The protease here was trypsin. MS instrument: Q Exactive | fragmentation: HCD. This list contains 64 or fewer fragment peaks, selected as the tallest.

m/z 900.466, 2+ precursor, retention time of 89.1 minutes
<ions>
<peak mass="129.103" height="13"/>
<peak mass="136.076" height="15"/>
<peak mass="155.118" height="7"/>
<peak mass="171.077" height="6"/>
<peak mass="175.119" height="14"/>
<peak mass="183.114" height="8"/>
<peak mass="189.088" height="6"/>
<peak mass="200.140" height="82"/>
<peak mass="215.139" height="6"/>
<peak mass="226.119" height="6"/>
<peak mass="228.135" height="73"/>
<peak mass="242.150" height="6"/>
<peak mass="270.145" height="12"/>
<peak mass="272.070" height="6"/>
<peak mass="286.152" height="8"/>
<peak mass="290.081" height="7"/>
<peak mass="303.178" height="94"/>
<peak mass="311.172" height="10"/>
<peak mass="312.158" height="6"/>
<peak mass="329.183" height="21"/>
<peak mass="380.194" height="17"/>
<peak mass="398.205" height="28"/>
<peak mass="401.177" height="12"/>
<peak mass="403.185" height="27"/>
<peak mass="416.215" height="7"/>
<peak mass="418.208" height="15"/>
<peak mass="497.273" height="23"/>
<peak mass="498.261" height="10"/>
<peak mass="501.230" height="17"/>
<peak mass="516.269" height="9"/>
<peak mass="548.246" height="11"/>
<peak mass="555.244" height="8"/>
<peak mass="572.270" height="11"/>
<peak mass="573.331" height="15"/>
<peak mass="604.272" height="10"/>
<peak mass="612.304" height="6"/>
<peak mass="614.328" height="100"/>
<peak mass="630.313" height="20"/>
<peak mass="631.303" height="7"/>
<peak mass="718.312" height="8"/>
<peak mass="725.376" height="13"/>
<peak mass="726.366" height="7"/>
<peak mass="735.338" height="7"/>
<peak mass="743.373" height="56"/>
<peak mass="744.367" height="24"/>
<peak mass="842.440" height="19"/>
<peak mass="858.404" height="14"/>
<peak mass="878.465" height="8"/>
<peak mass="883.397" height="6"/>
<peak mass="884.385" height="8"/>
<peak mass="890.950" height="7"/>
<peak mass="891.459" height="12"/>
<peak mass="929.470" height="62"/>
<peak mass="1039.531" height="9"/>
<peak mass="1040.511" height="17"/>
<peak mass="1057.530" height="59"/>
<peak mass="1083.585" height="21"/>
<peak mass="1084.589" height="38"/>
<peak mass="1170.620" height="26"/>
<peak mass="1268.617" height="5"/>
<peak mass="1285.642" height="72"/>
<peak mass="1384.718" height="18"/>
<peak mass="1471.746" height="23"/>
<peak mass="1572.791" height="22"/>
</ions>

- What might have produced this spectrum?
  NITSVDIQSVEPVDQR
Estimated probability: 0.99

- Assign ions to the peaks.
  171.077 is int TS-18, 175.119 is y1, 189.088 is int TS, 200.140 is a2, 215.139 is int IT, 228.135 is b2, 242.150 is int IQ, 286.152 is y2-17, 303.178 is y2, 311.172 is b3-18, 312.158 is b3-17, 329.183 is b3, 398.205 is b4-18, 401.177 is y3-17, 403.185 is int TSVD, 416.215 is b4, 418.208 is y3, 497.273 is b5-18, 498.261 is b5-17, 612.304 is b6-18, 614.328 is y5, 630.313 is b6, 726.366 is b7-17, 743.373 is y6, 842.440 is y7, 891.459 is parent-18^2, 929.470 is y8, 1057.530 is y9, 1170.620 is y10, 1268.617 is y11-17, 1285.642 is y11, 1384.718 is y12, 1471.746 is y13, 1572.791 is y14

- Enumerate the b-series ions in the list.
  b2, b3, b4 and b6.

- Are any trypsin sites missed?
  It has none.

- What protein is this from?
  Major vault protein (NEMVEDRAFT_v1g190506, A7SJL4), residues 628 to 643 (not unique: other genes encoding it, 1).